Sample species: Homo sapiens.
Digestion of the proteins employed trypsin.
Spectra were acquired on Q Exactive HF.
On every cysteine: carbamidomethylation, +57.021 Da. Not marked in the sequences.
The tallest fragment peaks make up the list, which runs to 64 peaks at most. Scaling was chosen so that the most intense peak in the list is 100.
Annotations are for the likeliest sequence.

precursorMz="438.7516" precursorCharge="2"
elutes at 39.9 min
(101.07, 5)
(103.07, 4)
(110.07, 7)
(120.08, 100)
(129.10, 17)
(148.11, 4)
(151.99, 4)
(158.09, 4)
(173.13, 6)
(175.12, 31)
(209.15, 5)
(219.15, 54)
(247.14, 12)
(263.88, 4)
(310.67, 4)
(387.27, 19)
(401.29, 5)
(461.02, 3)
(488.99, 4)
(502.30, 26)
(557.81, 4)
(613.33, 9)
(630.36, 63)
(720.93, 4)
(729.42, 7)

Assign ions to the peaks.
| m/z | ion |
|---|---|
| 101.07 | imm. Q |
| 120.08 | imm. F |
| 158.09 | y1-NH3 |
| 175.12 | y1 |
| 219.15 | a2 |
| 247.14 | b2 |
| 387.27 | y3 |
| 502.30 | y4 |
| 613.33 | y5-NH3 |
| 630.36 | y5 |
| 729.42 | y6 |

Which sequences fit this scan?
{"FVQDLVR": "99%"}